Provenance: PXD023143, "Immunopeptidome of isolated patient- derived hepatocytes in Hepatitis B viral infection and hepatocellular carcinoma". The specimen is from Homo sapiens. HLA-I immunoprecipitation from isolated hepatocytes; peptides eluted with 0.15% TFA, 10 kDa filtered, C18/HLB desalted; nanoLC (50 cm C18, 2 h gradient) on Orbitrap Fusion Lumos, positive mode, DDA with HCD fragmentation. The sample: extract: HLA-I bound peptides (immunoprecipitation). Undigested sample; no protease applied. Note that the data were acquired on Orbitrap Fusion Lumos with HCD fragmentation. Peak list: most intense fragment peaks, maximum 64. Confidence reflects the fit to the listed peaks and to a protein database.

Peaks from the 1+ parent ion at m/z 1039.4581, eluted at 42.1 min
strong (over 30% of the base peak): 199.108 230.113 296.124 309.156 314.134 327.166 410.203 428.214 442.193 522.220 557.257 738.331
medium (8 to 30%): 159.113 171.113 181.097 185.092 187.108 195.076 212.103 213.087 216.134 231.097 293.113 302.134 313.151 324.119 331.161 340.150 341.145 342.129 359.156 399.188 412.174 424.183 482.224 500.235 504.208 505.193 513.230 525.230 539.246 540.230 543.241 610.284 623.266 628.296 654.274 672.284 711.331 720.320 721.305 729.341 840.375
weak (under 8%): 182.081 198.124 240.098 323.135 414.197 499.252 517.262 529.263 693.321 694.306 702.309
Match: SVDPTQTEY
ID confidence: very high, 99%
Next best: none
Chemical formula: C44H66N10O19 | Calculated monoisotopic mass: 1038.4506 Da | Precursor mass error: +0.2 ppm | Bond coverage: 7 of 8 | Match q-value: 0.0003 | Protein match: Cold shock domain-containing protein E1 (CSDE1, O75534) | Organism: Homo sapiens | Observed mass: 1038.451 Da | Order not fixed by the main ion series: S1-V2
Annotated peaks:
- 182.081: y(1)
- 412.174: y(3)
- 540.230: y(4)
- 738.331: y(6)
- 187.108: b(2)
- 302.134: b(3)
- 399.188: b(4)
- 500.235: b(5)
- 628.296: b(6)
- 729.341: b(7)
- 293.113: y(2)-H2O
- 522.220: y(4)-H2O
- 623.266: y(5)-H2O
- 720.320: y(6)-H2O
- 721.305: y(6)-NH3
- 482.224: b(5)-H2O
- 610.284: b(6)-H2O
- 711.331: b(7)-H2O
- 840.375: b(8)-H2O
- 159.113: a(2)
- 296.124: internal DPT-H2O
- 309.156: internal PTQ-H2O
- 313.151: internal TQT-H2O
- 314.134: internal DPT
- 327.166: internal PTQ
- 331.161: internal TQT
- 341.145: internal QTE-H2O
- 359.156: internal QTE
- 428.214: internal PTQT
- 442.193: internal DPTQ
- 557.257: internal PTQTE